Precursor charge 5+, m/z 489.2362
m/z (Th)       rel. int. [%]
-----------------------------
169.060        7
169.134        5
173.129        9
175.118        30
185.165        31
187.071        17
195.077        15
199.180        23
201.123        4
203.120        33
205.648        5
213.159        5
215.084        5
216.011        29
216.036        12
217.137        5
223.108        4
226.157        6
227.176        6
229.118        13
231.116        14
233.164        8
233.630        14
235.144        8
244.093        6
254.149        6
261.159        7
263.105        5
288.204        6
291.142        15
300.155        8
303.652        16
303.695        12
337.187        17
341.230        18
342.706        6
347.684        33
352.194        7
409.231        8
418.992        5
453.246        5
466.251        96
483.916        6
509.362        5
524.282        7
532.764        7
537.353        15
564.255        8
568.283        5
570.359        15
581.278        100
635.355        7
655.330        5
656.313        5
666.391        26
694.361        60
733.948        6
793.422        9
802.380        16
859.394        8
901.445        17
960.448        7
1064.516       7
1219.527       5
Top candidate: EGLMTTIHAYTGDQMVLDGPHR (90%)
Modifications: none
Elemental formula: C104H164N30O34S2
Monoisotopic mass: 2441.1468 Da
Matched intensity: 57%
Bond coverage: 8 of 21
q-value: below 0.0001
Observed mass: 2441.145 Da
Peaks accounted for: y1 +R at 175.12; y3 +PH at 409.23; y4 +G at 466.25; y4(2+) at 233.63; y5 +D at 581.28; y5(2+) at 291.14; y6 +L at 694.36; y6(2+) at 347.68; y7 +V at 793.42; b2 +EG at 187.07; b3 +L at 300.16; y5-17 at 564.26; b2-18 at 169.06; int VL-28 at 185.17; int LD-28 at 201.12; int MV-28 at 203.12; int VL at 213.16; int LD at 229.12; int MV at 231.12; int DQ at 244.09; int TIH at 352.19; int TTIH at 453.25
Likely also present: ARLPVELIYVEQFNHK (4+), giving b3 at 341.23; b5 at 537.35; b6 at 666.39; y6 at 802.38; y7 at 901.45; y8 at 1064.52

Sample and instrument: organism=Streptococcus mutans serotype C. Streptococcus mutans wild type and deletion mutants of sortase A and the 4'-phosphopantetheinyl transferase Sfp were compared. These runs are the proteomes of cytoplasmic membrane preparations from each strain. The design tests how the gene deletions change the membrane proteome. Protease for the digest: trypsin. MS used: Q Exactive HF.